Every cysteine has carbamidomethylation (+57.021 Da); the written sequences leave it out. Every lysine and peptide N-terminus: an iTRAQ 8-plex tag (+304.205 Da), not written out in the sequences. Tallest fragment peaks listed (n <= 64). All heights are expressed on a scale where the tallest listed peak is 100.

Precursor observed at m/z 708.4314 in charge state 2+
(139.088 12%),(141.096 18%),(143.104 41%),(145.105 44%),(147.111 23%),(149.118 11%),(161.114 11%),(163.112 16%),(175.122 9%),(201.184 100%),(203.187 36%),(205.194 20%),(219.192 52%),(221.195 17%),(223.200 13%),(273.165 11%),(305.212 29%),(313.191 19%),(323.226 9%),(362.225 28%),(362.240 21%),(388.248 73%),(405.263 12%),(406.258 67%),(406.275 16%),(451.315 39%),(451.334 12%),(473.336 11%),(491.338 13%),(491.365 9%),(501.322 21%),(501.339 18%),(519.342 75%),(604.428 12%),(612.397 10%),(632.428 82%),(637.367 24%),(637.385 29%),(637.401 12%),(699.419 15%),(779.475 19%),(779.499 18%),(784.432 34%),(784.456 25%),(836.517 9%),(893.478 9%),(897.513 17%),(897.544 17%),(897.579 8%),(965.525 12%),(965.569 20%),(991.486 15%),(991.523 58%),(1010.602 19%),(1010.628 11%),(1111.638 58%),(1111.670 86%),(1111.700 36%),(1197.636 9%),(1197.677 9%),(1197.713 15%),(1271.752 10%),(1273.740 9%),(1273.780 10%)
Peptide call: TLLFGEK - 80%
Neutral mass: 1414.848 Da
Peak annotations: intact tag 305.212 | b1 406.258 | y1 451.315 | b2-H2O 501.339 | b2 519.342 | a3 604.428 | b3 632.428 | y3 637.385 | b4 779.499 | y4 784.456 | b5 836.517 | y5 897.544 | b6 965.569 | y6 1010.628

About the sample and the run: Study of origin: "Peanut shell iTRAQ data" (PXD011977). Species: Arachis hypogaea. Sample details: run type: fraction series; material: shell; extract: high-pH reversed-phase peptide fraction; itraq channels: mixed treatment conditions. Proteolysis was carried out with trypsin. Recorded on TripleTOF 5600.